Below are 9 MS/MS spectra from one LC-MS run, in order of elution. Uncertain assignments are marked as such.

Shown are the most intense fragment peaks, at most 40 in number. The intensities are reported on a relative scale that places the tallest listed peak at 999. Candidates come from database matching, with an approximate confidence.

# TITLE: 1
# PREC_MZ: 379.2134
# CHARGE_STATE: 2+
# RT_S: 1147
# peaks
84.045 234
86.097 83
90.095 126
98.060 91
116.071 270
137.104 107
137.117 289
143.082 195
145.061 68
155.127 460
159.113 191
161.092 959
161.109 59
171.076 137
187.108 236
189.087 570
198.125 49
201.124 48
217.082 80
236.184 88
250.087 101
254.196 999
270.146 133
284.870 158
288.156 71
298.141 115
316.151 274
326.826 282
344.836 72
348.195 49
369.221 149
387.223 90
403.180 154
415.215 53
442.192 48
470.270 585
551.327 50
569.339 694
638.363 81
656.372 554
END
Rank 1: TSVTDVK[+8.0142]
Estimated confidence: 99%
Mass error: +1.8 ppm
Fragment ions:
254.196  y2
161.092  a2
569.339  y5
470.270  y4
189.087  b2
656.372  y6
155.127  y1
137.117  y1-H2O
316.151  internal VTD
187.108  internal SV
159.113  internal SV-CO
403.180  internal SVTD
369.221  y3
171.076  b2-H2O
270.146  b3-H2O
298.141  internal VTD-H2O
236.184  y2-H2O
638.363  y6-H2O
217.082  internal TD
288.156  b3
551.327  y5-H2O
201.124  internal VT

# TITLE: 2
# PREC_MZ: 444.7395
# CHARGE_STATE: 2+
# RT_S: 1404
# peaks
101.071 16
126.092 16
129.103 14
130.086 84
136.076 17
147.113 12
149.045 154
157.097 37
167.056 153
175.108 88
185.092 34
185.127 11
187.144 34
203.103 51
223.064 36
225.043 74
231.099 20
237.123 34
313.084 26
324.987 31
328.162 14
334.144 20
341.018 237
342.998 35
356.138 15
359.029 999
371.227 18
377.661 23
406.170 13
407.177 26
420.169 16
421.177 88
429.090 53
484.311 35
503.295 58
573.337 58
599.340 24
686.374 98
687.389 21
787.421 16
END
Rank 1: TTSDLVSR[+10.0083]
Estimated confidence: 90%
Mass error: +6.4 ppm
Fragment ions:
686.374  y6
175.108  a2
203.103  b2
484.311  y4
185.092  b2-H2O
599.340  y5
371.227  y3
787.421  y7
185.127  y1

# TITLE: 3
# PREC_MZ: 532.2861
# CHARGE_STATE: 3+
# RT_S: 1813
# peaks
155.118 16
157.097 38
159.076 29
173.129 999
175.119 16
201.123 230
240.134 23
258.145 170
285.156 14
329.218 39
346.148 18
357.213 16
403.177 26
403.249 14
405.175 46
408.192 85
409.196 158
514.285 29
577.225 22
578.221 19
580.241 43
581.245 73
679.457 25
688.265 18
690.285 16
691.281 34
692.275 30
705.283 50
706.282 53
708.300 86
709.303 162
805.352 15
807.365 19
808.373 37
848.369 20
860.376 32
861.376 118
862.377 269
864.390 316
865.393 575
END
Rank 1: unidentified

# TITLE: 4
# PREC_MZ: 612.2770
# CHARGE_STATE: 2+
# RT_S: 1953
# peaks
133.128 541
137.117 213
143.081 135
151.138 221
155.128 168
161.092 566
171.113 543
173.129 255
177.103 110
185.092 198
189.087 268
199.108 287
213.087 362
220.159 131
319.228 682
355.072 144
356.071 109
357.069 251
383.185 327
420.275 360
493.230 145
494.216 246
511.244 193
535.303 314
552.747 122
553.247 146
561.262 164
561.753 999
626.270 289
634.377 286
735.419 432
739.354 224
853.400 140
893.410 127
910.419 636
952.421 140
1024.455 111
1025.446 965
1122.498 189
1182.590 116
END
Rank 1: TPDGNLDQC[+125.0477]K[+8.0142]
Estimated confidence: 90%
Fragment ions:
561.753  y9++
1025.446  y8
910.419  y7
171.113  a2
213.087  internal PD
383.185  y2
626.270  y4
199.108  b2
494.216  y3-NH3
739.354  y5
137.117  y1-H2O
185.092  internal PD-CO
511.244  y3
1122.498  y9
155.128  y1
553.247  y9-H2O++ iso1
493.230  y3-H2O
853.400  y6
552.747  y9-H2O++

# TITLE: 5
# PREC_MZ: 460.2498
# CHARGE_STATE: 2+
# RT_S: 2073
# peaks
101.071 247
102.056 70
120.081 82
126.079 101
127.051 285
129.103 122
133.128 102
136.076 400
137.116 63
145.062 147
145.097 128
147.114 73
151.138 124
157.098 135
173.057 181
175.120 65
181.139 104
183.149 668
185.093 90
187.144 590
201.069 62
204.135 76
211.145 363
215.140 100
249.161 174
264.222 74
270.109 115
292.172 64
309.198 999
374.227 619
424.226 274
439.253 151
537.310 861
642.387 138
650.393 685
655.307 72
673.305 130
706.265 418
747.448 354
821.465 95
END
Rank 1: GDPLLDQR[+6.0201]
Estimated confidence: 99%
Mass error: -1.7 ppm
Fragment ions:
309.198  y2
537.310  y4
650.393  y5
183.149  internal PL-CO
374.227  y6++
211.145  internal PL
747.448  y6
424.226  y3
101.071  immonium Q
173.057  b2
439.253  internal DPLL
145.062  a2
270.109  b3
181.139  y1
292.172  y2-NH3

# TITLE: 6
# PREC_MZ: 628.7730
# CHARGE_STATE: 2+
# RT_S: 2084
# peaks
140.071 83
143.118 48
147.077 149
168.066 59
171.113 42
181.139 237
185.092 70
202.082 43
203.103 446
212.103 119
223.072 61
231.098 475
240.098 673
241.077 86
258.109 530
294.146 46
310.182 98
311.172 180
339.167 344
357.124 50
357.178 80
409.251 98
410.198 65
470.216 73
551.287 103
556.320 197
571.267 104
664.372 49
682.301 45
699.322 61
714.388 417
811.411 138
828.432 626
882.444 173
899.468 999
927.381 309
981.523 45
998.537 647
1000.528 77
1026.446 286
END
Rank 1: TEVC[+125.0477]QTC[+125.0477]SK[+8.0142]
Estimated confidence: 90%
Fragment ions:
231.098  b2
203.103  a2
927.381  y6
1026.446  y7
571.267  y4
470.216  y3
699.322  y5
682.301  y5-NH3

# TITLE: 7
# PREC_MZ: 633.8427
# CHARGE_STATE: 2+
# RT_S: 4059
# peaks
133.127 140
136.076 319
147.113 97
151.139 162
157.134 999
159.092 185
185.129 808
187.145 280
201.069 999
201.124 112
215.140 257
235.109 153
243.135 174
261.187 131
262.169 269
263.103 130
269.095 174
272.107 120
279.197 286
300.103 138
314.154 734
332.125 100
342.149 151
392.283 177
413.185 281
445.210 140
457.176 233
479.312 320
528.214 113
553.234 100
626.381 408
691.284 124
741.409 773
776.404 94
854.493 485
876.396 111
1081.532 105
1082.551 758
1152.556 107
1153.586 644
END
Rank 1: IAC[+125.0477]LDFSLQK[+4.0251]
Estimated confidence: 90%
Fragment ions:
157.134  a2
185.129  b2
741.409  y6
1082.551  y8
314.154  internal C[+125.0477]L-CO
1153.586  y9
854.493  y7
626.381  y5
479.312  y4
279.197  y2
413.185  b3
262.169  y2-NH3
457.176  internal C[+125.0477]LD
392.283  y3
151.139  y1
235.109  internal FS
342.149  internal C[+125.0477]L
133.127  y1-H2O
300.103  internal AC[+125.0477]
261.187  y2-H2O
263.103  internal DF
272.107  internal AC[+125.0477]-CO
528.214  internal AC[+125.0477]LD
201.124  internal SL

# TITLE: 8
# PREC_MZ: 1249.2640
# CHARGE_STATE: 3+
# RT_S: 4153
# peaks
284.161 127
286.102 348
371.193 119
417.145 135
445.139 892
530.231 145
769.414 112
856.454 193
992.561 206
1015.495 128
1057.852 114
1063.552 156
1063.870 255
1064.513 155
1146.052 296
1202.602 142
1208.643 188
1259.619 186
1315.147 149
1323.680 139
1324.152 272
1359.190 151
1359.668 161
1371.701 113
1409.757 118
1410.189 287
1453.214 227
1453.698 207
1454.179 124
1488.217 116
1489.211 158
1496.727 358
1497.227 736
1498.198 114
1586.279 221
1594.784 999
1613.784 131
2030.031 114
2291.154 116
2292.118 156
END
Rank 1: TDC[+125.0477]LPVSSTAQNINFSESIQNYTDK[+8.0142]SAQNLASR[+10.0083]
Estimated confidence: 90%
Fragment ions:
1594.784  y29++
445.139  b3
1497.227  y27++ iso1
1496.727  y27++
1146.052  y20++
1453.214  y26++
1586.279  y29-NH3++
992.561  y9
856.454  y8
1208.643  y11
1259.619  y22++
1489.211  b26++
1359.190  y24++
1315.147  y23-NH3++
1202.602  y21++
417.145  a3
1613.784  y14
1015.495  y18++
284.161  internal PVS
371.193  internal PVSS
1488.217  y27-NH3++
2030.031  y18
1371.701  y12
769.414  y7

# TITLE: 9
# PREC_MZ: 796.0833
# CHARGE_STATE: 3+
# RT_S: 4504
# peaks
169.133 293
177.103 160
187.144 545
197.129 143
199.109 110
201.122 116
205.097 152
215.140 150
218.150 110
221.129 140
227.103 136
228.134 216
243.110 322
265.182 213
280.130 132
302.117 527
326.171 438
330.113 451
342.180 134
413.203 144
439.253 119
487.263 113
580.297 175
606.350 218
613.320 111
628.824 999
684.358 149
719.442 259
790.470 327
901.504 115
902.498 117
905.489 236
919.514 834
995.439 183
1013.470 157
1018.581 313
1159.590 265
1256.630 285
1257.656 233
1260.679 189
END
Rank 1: TC[+125.0477]PVESLSAINQVEALNNLNK[+4.0251]
Estimated confidence: 90%
Fragment ions:
919.514  y8
302.117  a2
330.113  b2
326.171  internal PVE
790.470  y7
1018.581  y9
719.442  y6
606.350  y5
265.182  y2
1260.679  y11
995.439  b9-H2O
1013.470  b9
413.203  internal PVES
342.180  internal NQV
902.498  y8-NH3
901.504  y8-H2O
613.320  internal PVESLS

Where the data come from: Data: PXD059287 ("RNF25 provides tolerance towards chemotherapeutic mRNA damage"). The sample is from Homo sapiens. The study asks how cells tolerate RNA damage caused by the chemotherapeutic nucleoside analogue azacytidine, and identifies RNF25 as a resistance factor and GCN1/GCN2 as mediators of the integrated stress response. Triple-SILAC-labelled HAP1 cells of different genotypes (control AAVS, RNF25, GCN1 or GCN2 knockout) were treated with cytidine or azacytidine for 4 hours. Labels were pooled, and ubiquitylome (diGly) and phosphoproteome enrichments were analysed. Experimental condition: strain: HAP1; material: cells; dose: 5 µM; time: 4 hours; extract: diGly (ubiquitin remnant) peptide enrichment. Protease used: trypsin. Note that the data were acquired on Q Exactive Plus with HCD fragmentation.